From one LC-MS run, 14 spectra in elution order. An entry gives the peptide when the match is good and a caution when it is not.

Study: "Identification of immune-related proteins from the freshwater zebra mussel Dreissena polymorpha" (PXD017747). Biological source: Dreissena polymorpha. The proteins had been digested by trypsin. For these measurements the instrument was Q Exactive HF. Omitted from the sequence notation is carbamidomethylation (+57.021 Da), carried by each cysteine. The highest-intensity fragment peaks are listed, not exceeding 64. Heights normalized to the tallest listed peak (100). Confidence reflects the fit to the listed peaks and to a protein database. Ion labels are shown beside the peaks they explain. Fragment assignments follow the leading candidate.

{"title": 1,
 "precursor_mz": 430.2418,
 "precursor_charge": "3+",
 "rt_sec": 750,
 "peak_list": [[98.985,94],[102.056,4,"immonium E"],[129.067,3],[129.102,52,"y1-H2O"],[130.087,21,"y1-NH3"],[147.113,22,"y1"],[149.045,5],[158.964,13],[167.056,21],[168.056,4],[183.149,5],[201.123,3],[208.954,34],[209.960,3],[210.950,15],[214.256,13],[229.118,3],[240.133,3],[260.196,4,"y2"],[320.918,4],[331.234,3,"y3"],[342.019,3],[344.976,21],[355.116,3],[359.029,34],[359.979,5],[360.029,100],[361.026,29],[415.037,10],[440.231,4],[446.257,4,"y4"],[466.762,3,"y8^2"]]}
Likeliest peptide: KVETQEKDALK, probable
Share of listed intensity explained: 21%
From protein: Thymosin beta (DPMN_113171, A0A9D4KH13)
Observed mass: 1287.704 Da

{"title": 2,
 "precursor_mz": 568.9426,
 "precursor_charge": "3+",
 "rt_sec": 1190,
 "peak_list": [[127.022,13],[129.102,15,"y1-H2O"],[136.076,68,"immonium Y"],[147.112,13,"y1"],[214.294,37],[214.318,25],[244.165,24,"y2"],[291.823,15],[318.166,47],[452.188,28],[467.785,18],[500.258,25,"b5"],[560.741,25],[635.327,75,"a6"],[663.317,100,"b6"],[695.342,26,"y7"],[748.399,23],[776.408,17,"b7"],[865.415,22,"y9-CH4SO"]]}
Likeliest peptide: SRAQGYISM[Oxidation]GDAAHPK, probable
Share of listed intensity explained: 63%
From protein: Uncharacterized protein (DPMN_121836, A0A9D4GNJ1)
Observed mass: 1703.806 Da

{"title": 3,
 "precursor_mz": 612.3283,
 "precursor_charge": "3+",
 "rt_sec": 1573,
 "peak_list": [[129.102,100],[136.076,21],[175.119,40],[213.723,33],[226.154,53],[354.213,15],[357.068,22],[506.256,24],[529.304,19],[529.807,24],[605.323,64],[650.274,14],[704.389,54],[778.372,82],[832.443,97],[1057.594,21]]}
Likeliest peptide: unknown
Observed mass: 1833.963 Da

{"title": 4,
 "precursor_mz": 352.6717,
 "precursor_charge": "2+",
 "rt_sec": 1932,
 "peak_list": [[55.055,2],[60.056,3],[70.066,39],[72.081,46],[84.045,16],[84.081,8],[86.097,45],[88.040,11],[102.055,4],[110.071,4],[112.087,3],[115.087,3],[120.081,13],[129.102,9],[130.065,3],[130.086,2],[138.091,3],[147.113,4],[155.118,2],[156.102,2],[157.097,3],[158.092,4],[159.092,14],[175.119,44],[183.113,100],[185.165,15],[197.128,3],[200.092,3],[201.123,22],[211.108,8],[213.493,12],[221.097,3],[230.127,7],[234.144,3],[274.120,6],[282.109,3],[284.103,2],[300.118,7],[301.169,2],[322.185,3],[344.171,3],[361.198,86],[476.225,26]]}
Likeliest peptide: none found
Observed mass: 703.329 Da

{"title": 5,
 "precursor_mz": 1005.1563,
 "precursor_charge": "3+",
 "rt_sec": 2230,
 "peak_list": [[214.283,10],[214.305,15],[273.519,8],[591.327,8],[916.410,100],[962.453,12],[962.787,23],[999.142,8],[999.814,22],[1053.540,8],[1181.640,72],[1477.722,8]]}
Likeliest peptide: unassigned
Observed mass: 3012.447 Da

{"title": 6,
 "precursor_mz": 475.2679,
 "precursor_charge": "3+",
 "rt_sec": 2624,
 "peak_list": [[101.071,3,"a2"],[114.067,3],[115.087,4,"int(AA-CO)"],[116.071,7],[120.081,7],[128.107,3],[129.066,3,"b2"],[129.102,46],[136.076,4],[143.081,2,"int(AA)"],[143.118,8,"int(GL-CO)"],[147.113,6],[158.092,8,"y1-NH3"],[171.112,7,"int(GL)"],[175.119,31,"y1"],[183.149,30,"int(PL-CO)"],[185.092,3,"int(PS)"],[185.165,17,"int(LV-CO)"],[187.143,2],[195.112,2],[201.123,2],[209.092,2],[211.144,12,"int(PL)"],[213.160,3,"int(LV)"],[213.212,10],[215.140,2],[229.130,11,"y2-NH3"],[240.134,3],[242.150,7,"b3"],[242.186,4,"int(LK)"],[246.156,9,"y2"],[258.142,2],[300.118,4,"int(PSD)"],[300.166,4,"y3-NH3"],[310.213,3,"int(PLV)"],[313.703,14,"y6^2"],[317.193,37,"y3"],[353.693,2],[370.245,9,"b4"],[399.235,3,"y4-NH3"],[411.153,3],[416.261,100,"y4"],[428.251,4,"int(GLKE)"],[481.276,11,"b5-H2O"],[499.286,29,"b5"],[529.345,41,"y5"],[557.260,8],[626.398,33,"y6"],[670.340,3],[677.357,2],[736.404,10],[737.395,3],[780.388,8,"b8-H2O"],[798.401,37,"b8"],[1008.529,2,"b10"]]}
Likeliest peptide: AGLKEPSDPLVAAR, secure
Share of listed intensity explained: 79%
Observed mass: 1422.782 Da

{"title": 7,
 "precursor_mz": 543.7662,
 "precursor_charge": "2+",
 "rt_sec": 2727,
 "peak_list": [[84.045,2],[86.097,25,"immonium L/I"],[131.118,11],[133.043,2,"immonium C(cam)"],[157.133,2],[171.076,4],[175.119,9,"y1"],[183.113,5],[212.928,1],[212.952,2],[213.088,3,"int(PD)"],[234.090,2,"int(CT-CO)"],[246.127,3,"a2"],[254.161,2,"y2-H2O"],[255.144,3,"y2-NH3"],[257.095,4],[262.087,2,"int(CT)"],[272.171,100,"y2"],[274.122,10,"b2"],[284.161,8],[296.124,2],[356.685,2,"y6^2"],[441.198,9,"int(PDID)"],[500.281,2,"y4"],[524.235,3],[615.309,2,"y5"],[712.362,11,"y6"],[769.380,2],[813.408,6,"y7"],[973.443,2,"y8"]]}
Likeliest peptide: ICTPDIDPR, secure
Share of listed intensity explained: 81%
From protein: Reelin (DPMN_004902, A0A9D4RW06)
Observed mass: 1085.518 Da

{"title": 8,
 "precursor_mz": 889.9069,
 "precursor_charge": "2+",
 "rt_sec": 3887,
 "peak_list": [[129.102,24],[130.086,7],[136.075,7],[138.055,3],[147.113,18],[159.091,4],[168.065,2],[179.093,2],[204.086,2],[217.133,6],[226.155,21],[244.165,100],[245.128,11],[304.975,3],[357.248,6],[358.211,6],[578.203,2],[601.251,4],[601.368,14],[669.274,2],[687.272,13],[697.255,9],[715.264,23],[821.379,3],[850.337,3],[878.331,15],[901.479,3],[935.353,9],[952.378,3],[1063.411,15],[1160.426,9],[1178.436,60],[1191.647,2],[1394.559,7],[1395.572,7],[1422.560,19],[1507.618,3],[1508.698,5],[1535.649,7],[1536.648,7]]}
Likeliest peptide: unassigned
Observed mass: 1777.799 Da

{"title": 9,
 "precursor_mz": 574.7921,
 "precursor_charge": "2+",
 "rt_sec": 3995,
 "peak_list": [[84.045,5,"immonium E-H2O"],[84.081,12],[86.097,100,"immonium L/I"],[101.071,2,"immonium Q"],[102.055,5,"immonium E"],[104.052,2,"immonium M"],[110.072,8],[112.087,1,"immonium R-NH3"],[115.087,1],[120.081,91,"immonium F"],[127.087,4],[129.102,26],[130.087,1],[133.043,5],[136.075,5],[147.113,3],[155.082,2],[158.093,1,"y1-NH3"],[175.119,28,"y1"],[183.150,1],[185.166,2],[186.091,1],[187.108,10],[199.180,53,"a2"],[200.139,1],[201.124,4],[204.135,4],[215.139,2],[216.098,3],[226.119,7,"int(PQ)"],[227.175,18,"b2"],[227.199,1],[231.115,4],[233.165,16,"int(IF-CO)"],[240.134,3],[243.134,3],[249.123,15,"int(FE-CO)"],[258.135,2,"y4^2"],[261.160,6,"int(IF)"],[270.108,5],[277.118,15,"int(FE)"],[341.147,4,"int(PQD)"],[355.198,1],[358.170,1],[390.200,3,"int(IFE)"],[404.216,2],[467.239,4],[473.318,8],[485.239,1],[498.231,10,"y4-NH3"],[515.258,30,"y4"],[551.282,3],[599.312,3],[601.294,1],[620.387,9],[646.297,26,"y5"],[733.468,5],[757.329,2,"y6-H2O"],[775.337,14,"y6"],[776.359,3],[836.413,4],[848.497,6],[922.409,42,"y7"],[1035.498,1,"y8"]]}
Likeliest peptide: LIFEMPQDR, secure
Share of listed intensity explained: 75%
From protein: Ras GTPase-activating-like protein IQGAP1 (DPMN_106592, A0A9D4K591)
Observed mass: 1147.570 Da

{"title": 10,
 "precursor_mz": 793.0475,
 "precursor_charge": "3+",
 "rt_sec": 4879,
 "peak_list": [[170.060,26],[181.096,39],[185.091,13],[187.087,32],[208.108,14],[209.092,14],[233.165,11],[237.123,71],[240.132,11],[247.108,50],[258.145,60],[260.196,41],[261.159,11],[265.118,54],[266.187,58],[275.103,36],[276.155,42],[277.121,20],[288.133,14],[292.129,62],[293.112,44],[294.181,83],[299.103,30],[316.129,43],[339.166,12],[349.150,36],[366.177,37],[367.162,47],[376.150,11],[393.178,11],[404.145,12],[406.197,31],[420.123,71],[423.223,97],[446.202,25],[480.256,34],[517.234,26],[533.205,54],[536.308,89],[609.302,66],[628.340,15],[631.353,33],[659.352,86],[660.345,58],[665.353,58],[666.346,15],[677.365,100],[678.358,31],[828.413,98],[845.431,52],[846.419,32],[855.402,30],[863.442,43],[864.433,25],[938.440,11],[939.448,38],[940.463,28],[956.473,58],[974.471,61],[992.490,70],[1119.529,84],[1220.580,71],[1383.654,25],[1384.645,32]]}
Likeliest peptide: unknown
Observed mass: 2376.121 Da

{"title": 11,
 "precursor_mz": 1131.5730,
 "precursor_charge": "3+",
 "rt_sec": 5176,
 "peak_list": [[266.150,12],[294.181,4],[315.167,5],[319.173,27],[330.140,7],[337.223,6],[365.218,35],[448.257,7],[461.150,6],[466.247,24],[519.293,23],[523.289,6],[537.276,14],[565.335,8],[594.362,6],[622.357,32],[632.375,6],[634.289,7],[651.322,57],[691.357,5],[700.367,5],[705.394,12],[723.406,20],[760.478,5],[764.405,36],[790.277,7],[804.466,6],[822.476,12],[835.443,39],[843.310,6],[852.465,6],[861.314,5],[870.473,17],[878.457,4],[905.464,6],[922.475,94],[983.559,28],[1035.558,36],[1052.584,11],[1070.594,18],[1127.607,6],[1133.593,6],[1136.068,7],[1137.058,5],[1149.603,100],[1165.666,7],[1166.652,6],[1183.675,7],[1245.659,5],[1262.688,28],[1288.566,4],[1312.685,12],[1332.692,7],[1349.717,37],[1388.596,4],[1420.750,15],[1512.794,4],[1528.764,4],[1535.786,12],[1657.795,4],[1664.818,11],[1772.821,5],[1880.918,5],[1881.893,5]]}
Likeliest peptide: unknown
Observed mass: 3391.697 Da

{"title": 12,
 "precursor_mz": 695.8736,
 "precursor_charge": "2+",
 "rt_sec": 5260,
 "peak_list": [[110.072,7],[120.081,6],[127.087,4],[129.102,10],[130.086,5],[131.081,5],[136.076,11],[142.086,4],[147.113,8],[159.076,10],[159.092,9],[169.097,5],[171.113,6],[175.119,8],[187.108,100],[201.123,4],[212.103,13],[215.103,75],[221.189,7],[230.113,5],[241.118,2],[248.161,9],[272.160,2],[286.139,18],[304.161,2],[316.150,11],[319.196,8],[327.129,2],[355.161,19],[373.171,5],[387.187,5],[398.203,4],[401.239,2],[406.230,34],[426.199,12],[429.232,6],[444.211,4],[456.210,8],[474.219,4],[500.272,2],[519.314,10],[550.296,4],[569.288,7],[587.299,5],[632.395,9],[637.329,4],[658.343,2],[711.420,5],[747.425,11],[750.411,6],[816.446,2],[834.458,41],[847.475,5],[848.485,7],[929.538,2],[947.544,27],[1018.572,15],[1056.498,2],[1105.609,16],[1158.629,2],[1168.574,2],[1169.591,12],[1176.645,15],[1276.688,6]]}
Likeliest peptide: no peptide assigned
Observed mass: 1389.733 Da

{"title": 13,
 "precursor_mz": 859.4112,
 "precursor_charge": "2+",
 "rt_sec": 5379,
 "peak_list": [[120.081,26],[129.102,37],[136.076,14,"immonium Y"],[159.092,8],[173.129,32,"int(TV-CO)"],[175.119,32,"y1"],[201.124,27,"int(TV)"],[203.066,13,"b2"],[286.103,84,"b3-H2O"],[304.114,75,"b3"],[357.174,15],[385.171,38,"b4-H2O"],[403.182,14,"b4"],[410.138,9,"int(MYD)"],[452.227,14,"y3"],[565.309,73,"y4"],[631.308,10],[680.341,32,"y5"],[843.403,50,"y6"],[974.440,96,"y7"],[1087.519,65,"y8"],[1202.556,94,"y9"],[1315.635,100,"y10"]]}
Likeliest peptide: SDTVLDIMYDLYNR, secure
Share of listed intensity explained: 90%
From protein: Piwi (DPMN_150059, A0A9D4J1P3)
Observed mass: 1716.808 Da

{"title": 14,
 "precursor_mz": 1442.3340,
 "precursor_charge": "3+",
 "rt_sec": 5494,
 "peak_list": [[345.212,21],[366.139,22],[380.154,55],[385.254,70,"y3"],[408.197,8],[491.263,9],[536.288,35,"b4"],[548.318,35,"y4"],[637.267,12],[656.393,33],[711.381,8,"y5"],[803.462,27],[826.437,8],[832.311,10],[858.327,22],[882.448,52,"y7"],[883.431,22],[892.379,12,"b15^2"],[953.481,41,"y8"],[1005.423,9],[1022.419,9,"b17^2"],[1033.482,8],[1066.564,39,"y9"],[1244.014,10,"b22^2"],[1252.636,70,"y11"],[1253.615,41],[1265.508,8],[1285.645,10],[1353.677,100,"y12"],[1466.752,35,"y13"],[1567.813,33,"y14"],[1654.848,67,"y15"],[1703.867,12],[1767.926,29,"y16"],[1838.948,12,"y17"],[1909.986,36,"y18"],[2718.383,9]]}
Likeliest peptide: KYPFPPACTSEDFENMEADSVAALSTLTGELAGNYYPLR, probable
Share of listed intensity explained: 67%
From protein: Arginine kinase (DPMN_045310, A0A9D4I1A3)
Observed mass: 4323.980 Da